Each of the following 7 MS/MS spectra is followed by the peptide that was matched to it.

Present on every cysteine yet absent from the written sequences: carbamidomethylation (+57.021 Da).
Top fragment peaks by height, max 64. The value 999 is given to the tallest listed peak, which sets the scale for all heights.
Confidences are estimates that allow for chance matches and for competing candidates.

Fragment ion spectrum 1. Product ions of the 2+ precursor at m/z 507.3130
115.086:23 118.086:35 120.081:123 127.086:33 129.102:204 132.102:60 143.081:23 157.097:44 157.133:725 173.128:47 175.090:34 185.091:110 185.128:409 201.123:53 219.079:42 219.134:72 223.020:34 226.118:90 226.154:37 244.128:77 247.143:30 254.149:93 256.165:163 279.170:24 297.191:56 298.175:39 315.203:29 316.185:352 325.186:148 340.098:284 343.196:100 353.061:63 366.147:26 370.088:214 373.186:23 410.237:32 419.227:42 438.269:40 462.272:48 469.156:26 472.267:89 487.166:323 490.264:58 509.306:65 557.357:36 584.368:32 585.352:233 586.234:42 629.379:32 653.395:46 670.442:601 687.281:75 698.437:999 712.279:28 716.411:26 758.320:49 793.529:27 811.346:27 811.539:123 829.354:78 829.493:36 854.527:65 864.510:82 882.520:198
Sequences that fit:
* AMLRLIPSL, 99%
Mods: none | Elemental formula: C46H84N12O11S | Calculated mass: 1012.6103 Da | Intensity explained: 41% | Bonds covered: 6 of 8 | Observed mass: 1012.611 Da
Annotated peaks:
y1: 132.102
y2: 219.134
y3: 316.185
y7: 811.539
b4: 472.267
b5: 585.352
b6: 698.437
b8: 882.520
y2-H2O: 201.123
y3-H2O: 298.175
y7-H2O: 793.529
b8-H2O: 864.510
a2: 175.090
a5: 557.357
a6: 670.442
a8: 854.527

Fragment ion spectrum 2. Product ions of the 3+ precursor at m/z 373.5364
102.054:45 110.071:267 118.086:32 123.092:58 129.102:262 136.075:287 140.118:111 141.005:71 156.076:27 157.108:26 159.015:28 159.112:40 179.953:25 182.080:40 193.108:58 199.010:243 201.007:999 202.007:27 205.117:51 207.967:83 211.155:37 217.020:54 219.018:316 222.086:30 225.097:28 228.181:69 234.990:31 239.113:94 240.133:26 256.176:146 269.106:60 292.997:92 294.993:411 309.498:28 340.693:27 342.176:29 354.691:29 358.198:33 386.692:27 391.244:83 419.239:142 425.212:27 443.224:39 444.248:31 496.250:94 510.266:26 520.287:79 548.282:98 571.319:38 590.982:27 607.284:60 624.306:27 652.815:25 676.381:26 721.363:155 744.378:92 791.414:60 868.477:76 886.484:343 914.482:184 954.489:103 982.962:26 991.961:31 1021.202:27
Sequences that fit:
* RVYEKTHSV, 99%
Mods: none | Elemental formula: C49H79N15O15 | Calculated mass: 1117.5880 Da | Intensity explained: 33% | Bonds covered: 7 of 8 | Observed mass: 1117.587 Da
Annotated peaks:
y1: 118.086
y2: 205.117
y3: 342.176
y4: 443.224
y5: 571.319
b2: 256.176
b3: 419.239
b4: 548.282
b5: 676.381
b7: 914.482
y4-H2O: 425.212
a2: 228.181
a3: 391.244
a4: 520.287
a7: 886.484
EKTH internal: 496.250
imm(E): 102.054
imm(H): 110.071
imm(Y): 136.075

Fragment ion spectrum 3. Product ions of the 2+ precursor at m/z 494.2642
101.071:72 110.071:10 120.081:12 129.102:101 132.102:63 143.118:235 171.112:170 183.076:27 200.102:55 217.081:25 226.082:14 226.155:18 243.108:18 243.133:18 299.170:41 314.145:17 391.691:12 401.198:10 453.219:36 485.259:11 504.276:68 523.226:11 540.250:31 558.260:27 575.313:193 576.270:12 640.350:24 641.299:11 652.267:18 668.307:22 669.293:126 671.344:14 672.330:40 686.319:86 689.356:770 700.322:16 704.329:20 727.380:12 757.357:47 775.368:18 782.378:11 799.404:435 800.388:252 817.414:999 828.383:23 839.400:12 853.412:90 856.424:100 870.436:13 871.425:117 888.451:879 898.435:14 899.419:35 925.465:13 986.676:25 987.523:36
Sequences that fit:
* VAQNARSEL, 99%
Mods: none | Elemental formula: C40H70N14O15 | Calculated mass: 986.5145 Da | Intensity explained: 84% | Bonds covered: 8 of 8 | Observed mass: 986.514 Da
Annotated peaks:
y1: 132.102
y4: 504.276
y5: 575.313
y6: 689.356
y7: 817.414
y8: 888.451
b2: 171.112
b3: 299.170
b6: 640.350
b7: 727.380
b8: 856.424
y2-H2O: 243.133
y6-H2O: 671.344
y6-NH3: 672.330
y7-H2O: 799.404
y7-NH3: 800.388
y8-H2O: 870.436
y8-NH3: 871.425
b8-NH3: 839.400
a2: 143.118
precursor-H2O²⁺: 485.259
precursor: 987.523
AQ internal: 200.102
SE internal: 217.081
QN internal: 243.108
AQN internal: 314.145
imm(Q): 101.071

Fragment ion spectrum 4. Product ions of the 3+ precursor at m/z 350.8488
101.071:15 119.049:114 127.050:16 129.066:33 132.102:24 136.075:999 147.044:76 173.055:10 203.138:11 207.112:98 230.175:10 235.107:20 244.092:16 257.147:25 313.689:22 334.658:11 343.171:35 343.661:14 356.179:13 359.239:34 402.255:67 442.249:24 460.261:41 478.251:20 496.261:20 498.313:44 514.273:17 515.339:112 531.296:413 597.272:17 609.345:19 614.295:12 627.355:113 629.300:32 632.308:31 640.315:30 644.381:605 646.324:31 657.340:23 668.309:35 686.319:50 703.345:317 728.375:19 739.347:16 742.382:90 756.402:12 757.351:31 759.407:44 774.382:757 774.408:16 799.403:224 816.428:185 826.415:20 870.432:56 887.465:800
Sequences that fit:
* YAGDERRAL, 99%
Mods: none | Elemental formula: C44H71N15O15 | Calculated mass: 1049.5254 Da | Intensity explained: 60% | Bonds covered: 8 of 8 | Observed mass: 1049.525 Da
Annotated peaks:
y1: 132.102
y2: 203.138
y3: 359.239
y4: 515.339
y5: 644.381
y6: 759.407
y7: 816.428
y8: 887.465
b2: 235.107
y4-NH3: 498.313
y5-NH3: 627.355
y5-H2O²⁺: 313.689
y6-NH3: 742.382
y7-NH3: 799.403
y8-NH3: 870.432
a2: 207.112
AG-CO internal: 101.071
AG internal: 129.066
GD internal: 173.055
AGD internal: 244.092
ERR internal: 442.249
imm(Y): 136.075

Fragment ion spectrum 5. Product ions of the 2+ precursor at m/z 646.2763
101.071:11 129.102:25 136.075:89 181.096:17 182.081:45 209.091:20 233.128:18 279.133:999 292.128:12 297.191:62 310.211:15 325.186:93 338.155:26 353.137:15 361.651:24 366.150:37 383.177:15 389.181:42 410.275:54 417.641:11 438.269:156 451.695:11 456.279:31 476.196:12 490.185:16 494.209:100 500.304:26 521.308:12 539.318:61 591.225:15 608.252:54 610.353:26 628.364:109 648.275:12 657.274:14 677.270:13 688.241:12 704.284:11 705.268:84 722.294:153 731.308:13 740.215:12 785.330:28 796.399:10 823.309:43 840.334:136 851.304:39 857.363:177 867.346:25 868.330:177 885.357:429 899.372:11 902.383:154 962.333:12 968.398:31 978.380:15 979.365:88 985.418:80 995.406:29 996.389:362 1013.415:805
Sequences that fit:
* GGNHQNNYQPY, 99%
Mods: none | Elemental formula: C55H74N18O19 | Calculated mass: 1290.5378 Da | Intensity explained: 73% | Bonds covered: 7 of 10 | Observed mass: 1290.538 Da
Annotated peaks:
y1: 182.081
y2: 279.133
b4: 366.150
b5: 494.209
b6: 608.252
b7: 722.294
b7²⁺: 361.651
b8: 885.357
b9: 1013.415
y3-H2O: 389.181
b5-H2O: 476.196
b6-NH3: 591.225
b7-H2O: 704.284
b7-NH3: 705.268
b7-NH3²⁺: 353.137
b8-H2O: 867.346
b8-NH3: 868.330
b9-H2O: 995.406
b9-NH3: 996.389
a4: 338.155
a8: 857.363
a9: 985.418
YQ internal: 292.128
imm(Q): 101.071
imm(Y): 136.075

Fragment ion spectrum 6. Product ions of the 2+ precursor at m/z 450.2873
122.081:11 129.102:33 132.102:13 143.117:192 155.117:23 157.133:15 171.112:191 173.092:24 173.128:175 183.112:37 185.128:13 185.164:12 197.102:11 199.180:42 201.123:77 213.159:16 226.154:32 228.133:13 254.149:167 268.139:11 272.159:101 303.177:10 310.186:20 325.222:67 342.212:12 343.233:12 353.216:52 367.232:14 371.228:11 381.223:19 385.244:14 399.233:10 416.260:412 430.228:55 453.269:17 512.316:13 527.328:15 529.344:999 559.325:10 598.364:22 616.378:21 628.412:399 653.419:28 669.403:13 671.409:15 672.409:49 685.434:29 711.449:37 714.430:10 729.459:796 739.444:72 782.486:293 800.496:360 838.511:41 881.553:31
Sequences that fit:
* VATVLGRAL, 99%
Mods: none | Elemental formula: C40H74N12O11 | Calculated mass: 898.5600 Da | Intensity explained: 86% | Bonds covered: 6 of 8 | Observed mass: 898.560 Da
Annotated peaks:
y1: 132.102
y4: 416.260
y5: 529.344
y6: 628.412
y7: 729.459
y8: 800.496
b2: 171.112
b3: 272.159
b4: 371.228
y2-H2O: 185.128
y3-NH3: 342.212
y4-NH3: 399.233
y5-NH3: 512.316
y7-H2O: 711.449
y8-H2O: 782.486
b3-H2O: 254.149
b4-H2O: 353.216
a2: 143.117
a4: 343.233
AT internal: 173.092
TV-CO internal: 173.128
TV-H2O internal: 183.112
VL-CO internal: 185.164
TV internal: 201.123
VL internal: 213.159
ATVL internal: 385.244

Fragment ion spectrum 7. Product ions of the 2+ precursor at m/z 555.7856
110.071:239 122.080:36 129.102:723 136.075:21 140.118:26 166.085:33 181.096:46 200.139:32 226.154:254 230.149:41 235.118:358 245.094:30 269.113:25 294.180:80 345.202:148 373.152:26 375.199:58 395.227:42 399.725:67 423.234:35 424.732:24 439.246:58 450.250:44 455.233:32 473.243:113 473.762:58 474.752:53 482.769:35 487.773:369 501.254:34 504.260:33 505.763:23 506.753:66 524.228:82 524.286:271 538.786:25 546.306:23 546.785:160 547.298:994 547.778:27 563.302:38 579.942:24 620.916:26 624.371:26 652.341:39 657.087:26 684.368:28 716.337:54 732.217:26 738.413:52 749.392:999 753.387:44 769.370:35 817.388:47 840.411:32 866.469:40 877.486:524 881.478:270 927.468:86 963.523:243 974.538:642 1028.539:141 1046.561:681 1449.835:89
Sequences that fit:
* M(+15.99)PQNKTTKF, 90%
Mods: oxidation on M1 | Elemental formula: C48H79N13O15S | Calculated mass: 1109.5539 Da | Intensity explained: 14% | Bonds covered: 7 of 8 | Observed mass: 1109.557 Da
Annotated peaks:
y1: 166.085
y2: 294.180
y3: 395.227
y5: 624.371
y6: 738.413
y7: 866.469
y8: 963.523
b2: 245.094
b3: 373.152
b6: 716.337
b7: 817.388
b8²⁺: 473.243
y7-H2O²⁺: 424.732
b2-CH4SO: 181.096
b6-CH4SO: 652.341
b7-CH4SO: 753.387
b8-CH4SO: 881.478
b8-H2O: 927.468

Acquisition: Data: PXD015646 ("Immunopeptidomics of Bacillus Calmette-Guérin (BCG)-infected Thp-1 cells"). There was no protease digestion in this experiment. Instrument of acquisition: Orbitrap Fusion Lumos.